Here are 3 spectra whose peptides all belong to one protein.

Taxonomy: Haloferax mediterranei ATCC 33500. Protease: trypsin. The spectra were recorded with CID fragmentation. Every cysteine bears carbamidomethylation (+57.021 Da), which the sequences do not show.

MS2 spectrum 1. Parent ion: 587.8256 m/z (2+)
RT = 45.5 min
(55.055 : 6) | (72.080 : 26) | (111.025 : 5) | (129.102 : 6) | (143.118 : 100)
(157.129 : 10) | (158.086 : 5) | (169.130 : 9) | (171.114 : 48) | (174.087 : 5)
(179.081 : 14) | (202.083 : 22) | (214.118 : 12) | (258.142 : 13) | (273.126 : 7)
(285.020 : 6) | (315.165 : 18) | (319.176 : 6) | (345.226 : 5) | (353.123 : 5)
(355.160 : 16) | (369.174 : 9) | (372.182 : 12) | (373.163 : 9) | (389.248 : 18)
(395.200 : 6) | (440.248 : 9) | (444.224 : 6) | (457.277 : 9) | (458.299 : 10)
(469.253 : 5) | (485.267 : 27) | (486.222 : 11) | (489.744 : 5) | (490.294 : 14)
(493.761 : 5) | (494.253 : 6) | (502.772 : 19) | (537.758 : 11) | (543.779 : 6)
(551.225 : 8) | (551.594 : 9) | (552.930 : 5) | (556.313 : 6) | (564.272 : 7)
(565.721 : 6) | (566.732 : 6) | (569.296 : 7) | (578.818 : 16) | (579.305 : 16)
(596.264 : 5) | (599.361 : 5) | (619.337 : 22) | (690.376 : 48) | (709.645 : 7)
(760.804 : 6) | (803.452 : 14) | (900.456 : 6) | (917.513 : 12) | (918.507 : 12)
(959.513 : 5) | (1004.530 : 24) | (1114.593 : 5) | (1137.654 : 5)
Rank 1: AVSNLAQ(deam)TTLR [confident, 99%]
Fragment matches: 72.080 immonium V, 143.118 a2, 171.114 b2, 174.087 int(SN-28), 202.083 int(SN), 258.142 b3, 315.165 int(SNL), 355.160 b4-17, 372.182 b4, 389.248 y3, 457.277 a5, 485.267 b5, 490.294 y4, 493.761 y9-18^2, 494.253 y9-17^2, 502.772 y9^2, 543.779 y10-17^2, 556.313 b6, 578.818 p-18^2, 579.305 p-17^2, 619.337 y5, 690.376 y6, 803.452 y7, 900.456 y8-17, 917.513 y8, 1004.530 y9

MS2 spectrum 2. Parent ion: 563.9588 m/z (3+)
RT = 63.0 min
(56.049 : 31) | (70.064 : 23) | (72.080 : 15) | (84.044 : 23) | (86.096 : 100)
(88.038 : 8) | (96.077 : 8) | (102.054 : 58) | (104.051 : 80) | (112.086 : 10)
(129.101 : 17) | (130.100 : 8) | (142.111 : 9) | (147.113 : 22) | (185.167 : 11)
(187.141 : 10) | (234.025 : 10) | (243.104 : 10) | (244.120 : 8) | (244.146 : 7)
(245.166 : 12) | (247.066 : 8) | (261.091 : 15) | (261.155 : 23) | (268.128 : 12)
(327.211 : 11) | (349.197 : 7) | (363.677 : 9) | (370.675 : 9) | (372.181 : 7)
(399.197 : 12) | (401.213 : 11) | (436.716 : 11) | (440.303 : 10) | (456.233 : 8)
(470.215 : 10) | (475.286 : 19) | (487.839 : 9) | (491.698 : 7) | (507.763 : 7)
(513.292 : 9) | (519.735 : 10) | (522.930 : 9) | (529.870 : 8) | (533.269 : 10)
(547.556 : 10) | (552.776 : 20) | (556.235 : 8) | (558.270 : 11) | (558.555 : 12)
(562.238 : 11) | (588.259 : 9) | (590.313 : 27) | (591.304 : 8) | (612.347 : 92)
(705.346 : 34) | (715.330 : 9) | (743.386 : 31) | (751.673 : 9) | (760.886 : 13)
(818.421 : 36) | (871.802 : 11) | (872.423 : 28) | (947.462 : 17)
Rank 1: RAVLGDMELDDTLNK [confident, 99%]
Fragment matches: 72.080 immonium V, 84.044 immonium E-18, 86.096 immonium L/I, 102.054 immonium E, 104.051 immonium M, 112.086 immonium R-17, 129.101 y1-18, 147.113 y1, 261.091 int(ME), 261.155 y2, 327.211 b3, 363.677 b7-17^2, 436.716 b8^2, 440.303 b4, 475.286 y4, 558.270 p-17^3, 588.259 y10-18^2, 590.313 y5, 612.347 b6, 705.346 y6, 743.386 b7, 818.421 y7, 872.423 b8, 947.462 y8

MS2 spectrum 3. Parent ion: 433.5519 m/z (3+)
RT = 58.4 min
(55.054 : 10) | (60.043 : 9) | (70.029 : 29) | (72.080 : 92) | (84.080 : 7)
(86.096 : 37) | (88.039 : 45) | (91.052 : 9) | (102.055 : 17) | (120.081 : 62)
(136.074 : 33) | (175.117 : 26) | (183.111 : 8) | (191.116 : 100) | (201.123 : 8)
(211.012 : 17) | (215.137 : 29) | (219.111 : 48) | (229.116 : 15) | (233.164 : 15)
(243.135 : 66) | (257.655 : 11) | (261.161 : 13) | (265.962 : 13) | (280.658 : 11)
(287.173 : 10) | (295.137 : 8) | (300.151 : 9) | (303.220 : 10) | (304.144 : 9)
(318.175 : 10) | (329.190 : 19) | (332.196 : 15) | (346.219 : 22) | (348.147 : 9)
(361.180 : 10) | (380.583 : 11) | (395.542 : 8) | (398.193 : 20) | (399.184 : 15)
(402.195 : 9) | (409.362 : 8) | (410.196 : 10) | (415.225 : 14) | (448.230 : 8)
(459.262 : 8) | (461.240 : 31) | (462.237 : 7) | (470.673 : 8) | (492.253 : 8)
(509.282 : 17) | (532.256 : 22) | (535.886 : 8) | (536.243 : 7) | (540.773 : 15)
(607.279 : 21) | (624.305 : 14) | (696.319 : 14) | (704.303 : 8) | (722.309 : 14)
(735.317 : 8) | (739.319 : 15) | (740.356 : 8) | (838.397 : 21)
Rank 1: AFLEVDDYK(carb)R [probable, 90%]
Fragment matches: 72.080 immonium V, 86.096 immonium L/I, 88.039 immonium D, 102.055 immonium E, 120.081 immonium F, 136.074 immonium Y, 175.117 y1, 191.116 a2, 201.123 int(EV-28), 215.137 int(LE-28), 219.111 b2, 229.116 int(EV), 233.164 int(FL-28), 243.135 int(LE), 261.161 int(FL), 304.144 y4-17^2, 329.190 y2-17, 332.196 b3, 346.219 y2, 461.240 b4, 492.253 y3-17, 509.282 y3, 532.256 y8-17^2, 540.773 y8^2, 607.279 y4-17, 624.305 y4, 722.309 y5-17, 838.397 y6

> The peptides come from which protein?
Phosphoesterase (hflC, I3R2N0).

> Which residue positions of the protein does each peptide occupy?
AFLEVDDYKR (109-118), AVSNLAQTTLR (119-129), RAVLGDMELDDTLNK (129-143).

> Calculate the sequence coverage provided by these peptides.
The covered part amounts to 35 of 426 residues (8%).